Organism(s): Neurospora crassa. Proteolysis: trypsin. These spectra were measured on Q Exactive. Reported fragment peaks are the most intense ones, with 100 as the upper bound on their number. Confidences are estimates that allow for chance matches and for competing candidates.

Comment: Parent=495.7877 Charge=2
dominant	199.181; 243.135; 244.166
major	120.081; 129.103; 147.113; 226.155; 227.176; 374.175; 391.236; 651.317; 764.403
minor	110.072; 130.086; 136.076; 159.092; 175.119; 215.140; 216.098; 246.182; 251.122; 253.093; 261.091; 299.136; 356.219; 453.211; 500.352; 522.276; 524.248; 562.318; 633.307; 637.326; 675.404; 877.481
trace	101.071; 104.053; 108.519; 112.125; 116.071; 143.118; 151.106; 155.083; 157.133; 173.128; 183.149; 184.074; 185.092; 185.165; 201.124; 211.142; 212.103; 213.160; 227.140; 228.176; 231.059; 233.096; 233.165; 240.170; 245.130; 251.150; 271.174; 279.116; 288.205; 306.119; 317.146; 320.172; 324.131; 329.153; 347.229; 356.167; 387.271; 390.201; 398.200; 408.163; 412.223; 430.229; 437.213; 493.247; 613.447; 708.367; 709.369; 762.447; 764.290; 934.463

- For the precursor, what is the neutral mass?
  The m/z less the proton mass (1.00728), all multiplied by 2, is 989.561 Da.

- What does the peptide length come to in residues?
  The peptide is 8 residues long.

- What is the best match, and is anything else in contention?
    LLIEMFPK (confidence 99%)

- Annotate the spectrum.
  * 104.053 = immonium M
* 120.081 = immonium F
* 129.103 = y1-H2O
* 130.086 = y1-NH3
* 147.113 = y1
* 199.181 = a2
* 215.140 = internal IE-CO
* 226.155 = y2-H2O
* 227.140 = y2-NH3
* 227.176 = b2
* 233.096 = internal EM-CO
* 243.135 = internal IE
* 244.166 = y2
* 245.130 = internal FP
* 251.122 = internal MF-CO
* 261.091 = internal EM
* 279.116 = internal MF
* 356.167 = internal IEM-H2O
* 356.219 = internal LIE
* 374.175 = internal IEM
* 391.236 = y3
* 408.163 = internal EMF
* 522.276 = y4
* 633.307 = y5-H2O
* 651.317 = y5
* 764.403 = y6
* 877.481 = y7

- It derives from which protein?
  Methyltransferase (NCU05301, Q7S8Z9), residues 744 to 751.

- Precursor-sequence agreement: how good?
  m/z (calc) = 495.7883; error = -1.1 ppm.